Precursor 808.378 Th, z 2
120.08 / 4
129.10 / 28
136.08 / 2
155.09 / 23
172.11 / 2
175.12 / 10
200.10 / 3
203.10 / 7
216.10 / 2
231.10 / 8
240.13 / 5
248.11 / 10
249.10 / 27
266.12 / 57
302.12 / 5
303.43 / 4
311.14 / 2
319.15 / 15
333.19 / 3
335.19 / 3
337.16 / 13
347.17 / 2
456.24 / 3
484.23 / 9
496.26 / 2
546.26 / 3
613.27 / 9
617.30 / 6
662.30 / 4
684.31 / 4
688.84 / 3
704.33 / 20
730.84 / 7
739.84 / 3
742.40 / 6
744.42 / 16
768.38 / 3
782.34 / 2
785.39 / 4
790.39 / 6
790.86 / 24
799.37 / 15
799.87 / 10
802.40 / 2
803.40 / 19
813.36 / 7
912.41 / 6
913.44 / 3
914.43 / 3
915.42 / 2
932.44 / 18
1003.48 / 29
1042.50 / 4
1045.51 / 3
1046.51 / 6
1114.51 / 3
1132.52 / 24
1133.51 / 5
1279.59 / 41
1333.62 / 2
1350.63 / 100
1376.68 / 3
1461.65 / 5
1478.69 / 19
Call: HQAFEAEVSANQER
Conf.: 0.99
Matched intensity: 73%; Protein: Spectrin alpha chain, non-erythrocytic 1 (Sptan1, A0A2B4S4N9); Residues: 1656-1669; Precursor neutral mass: 1614.741 Da
Peak labels: 120.08 -> imm F | 172.11 -> internal-QA-CO | 175.12 -> y1 | 200.10 -> internal-QA | 248.11 -> b2-H2O | 249.10 -> b2-NH3 | 266.12 -> b2 | 319.15 -> b3-H2O | 337.16 -> b3 | 347.17 -> internal-QAF | 456.24 -> a4 | 484.23 -> b4 | 546.26 -> y4 | 613.27 -> b5 | 617.30 -> y5 | 684.31 -> b6 | 704.33 -> y6 | 730.84 -> y13-H2O 2+ | 739.84 -> y13 2+ | 785.39 -> y7-H2O | 799.37 -> parent-H2O 2+ | 799.87 -> parent-NH3 2+ | 803.40 -> y7 | 813.36 -> b7 | 912.41 -> b8 | 914.43 -> y8-H2O | 915.42 -> y8-NH3 | 932.44 -> y8 | 1003.48 -> y9 | 1114.51 -> y10-H2O | 1132.52 -> y10 | 1279.59 -> y11 | 1350.63 -> y12 | 1461.65 -> y13-NH3 | 1478.69 -> y13

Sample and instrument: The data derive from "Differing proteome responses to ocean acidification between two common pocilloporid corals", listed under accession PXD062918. Sample origin: Stylophora pistillata. The sample: material: whole body tissue; treatment: seawater pCO2 ~940 ppm; time: 62 days; medium: seawater at 28 C; method: Q Exactive HF, label-free. Digestion was done with trypsin. These are HCD spectra.